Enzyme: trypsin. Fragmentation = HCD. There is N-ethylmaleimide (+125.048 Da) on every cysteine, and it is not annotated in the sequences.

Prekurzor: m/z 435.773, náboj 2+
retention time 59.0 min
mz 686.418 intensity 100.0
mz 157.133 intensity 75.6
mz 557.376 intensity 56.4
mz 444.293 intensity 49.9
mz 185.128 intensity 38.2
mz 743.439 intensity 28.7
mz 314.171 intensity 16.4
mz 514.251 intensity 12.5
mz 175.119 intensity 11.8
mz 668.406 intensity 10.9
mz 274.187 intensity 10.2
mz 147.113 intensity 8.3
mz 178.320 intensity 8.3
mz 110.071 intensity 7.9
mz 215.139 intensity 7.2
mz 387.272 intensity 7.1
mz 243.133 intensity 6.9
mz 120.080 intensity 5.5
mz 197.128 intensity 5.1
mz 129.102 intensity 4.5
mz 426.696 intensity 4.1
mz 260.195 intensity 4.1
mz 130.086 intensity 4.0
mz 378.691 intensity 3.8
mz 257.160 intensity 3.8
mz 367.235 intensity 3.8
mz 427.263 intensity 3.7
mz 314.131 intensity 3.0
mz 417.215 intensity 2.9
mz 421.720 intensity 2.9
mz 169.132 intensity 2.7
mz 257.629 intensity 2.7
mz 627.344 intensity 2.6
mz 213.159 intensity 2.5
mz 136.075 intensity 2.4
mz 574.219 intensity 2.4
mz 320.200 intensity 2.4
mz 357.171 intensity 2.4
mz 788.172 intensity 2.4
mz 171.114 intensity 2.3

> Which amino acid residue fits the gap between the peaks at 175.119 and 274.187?
The gap comes to 99.068. The residue that fits is valine (V), residue mass 99.068.

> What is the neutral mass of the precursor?
From (m/z − 1.00728) × 2 we get 869.531 Da.

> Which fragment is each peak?
175.12: y1
274.19: y2
387.27: y3
444.29: y4
557.38: y5
686.42: y6
185.13: b2
314.17: b3
257.16: y2-NH3
668.41: y6-H2O
157.13: a2
171.11: internal-LG
213.16: internal-IV
215.14: internal-LE-CO
243.13: internal-LE

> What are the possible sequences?
ALELGIVR, probability 0.99